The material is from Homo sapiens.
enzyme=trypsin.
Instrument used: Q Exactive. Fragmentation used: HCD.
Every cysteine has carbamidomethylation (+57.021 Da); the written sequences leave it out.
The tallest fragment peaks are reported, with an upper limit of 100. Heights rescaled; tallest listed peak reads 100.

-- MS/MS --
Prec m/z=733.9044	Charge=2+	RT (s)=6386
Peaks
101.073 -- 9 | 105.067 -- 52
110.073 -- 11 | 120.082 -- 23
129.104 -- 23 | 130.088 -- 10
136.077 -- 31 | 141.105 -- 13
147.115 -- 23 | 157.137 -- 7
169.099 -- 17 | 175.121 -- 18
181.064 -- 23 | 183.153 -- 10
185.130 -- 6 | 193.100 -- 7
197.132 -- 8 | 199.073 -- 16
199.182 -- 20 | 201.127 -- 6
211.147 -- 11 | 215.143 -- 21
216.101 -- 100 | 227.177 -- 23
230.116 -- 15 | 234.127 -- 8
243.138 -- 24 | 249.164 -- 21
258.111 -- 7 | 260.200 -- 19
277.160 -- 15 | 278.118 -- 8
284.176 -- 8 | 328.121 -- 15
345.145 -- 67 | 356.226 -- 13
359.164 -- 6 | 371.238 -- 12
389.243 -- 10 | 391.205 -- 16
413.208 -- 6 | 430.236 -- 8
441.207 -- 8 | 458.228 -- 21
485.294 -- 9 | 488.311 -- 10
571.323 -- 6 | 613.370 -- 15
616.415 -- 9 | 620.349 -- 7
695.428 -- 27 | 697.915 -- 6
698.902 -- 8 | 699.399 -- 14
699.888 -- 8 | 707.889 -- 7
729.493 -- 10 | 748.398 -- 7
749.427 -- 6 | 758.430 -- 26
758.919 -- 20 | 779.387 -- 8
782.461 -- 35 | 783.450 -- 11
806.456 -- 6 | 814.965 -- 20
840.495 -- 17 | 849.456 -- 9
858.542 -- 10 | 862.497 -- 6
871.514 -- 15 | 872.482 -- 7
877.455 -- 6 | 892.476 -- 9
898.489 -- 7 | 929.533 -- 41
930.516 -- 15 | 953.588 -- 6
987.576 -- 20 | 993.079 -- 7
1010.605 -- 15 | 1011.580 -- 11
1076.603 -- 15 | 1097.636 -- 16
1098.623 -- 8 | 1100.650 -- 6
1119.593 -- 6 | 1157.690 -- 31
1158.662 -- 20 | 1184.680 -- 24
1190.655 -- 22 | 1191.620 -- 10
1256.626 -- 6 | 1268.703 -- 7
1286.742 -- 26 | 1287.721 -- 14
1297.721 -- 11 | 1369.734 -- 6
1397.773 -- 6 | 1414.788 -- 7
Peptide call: IYNFFSPLNPVR
Confidence: confident, 99%
Modifications: none
Calculated monoisotopic mass: 1465.7718 Da
Intensity explained: 18%
Peptide ends: one end was not made by the enzyme
Residues the ladder does not order: I1-Y2, P7-L8, N9-V11
Fragment annotation: 175.121 = y1, 485.294 = y4, 695.428 = y6, 782.461 = y7, 929.533 = y8, 1076.603 = y9, 1190.655 = y10, 277.160 = b2, 391.205 = b3, 249.164 = a2, 120.082 = immonium F, 136.077 = immonium Y